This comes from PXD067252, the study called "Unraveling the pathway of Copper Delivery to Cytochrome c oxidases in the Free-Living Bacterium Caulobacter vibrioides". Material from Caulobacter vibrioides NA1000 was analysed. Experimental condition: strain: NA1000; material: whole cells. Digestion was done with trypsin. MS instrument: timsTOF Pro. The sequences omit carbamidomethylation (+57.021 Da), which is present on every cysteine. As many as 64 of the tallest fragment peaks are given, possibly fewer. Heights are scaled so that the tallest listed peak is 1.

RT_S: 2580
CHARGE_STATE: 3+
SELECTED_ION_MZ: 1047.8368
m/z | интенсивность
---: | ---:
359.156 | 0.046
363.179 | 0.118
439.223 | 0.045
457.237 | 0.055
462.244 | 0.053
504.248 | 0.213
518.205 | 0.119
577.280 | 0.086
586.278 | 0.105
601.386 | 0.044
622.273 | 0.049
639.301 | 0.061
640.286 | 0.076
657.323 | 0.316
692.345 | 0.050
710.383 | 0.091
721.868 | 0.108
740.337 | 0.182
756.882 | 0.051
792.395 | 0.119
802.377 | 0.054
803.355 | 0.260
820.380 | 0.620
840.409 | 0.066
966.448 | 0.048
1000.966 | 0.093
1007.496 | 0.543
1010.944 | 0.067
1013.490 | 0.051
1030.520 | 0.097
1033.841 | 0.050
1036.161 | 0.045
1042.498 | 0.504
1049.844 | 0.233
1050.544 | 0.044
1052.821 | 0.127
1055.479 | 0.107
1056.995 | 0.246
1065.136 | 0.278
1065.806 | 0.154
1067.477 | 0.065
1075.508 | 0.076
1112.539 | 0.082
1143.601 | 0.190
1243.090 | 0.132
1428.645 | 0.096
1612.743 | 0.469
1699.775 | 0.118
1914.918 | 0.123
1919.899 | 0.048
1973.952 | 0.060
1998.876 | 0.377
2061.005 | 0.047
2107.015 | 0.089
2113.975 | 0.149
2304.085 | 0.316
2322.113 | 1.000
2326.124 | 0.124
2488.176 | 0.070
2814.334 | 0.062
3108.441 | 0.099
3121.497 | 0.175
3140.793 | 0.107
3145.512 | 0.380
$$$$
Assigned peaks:
ion	m/z
y3 +MGR	363.179
y4 +V	462.244
y5 +D	577.280
y6 +Y	740.337
y9 +PAV	1007.496
y9++	504.248
y13	1428.645
y15 +PS	1612.743
y16 +S	1699.775
y20	1998.876
y23 +PIL	2322.113
y24++ +Y	1243.090
b4	457.237
b5 +E	586.278
b6 +A	657.323
b7 +Y	820.380
b9 +PI	1030.520
b10 +L	1143.601
b19	1914.918
y23-H2O	2304.085
b4-H2O	439.223
b6-H2O	639.301
b6-NH3	640.286
b7-H2O	802.377
b7-NH3	803.355
b9-NH3	1013.490
TQE internal	359.156
Leading candidate: NLTQEAYPILGGNASPSNSGYPAVYDVMGR (confidence 0.99)
Chemical formula: C137H209N37O46S | Theoretical neutral mass: 3140.4873 Da | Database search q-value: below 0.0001 | Protein: TonB-dependent receptor (CCNA_02910, A0A0H3CBS1) | Taxon: Caulobacter vibrioides | Residues the ladder does not order: N1-Q4, P8-I9, G11-A14, P16-S17, N18-S19, G20-Y21, P22-V24, M28-R30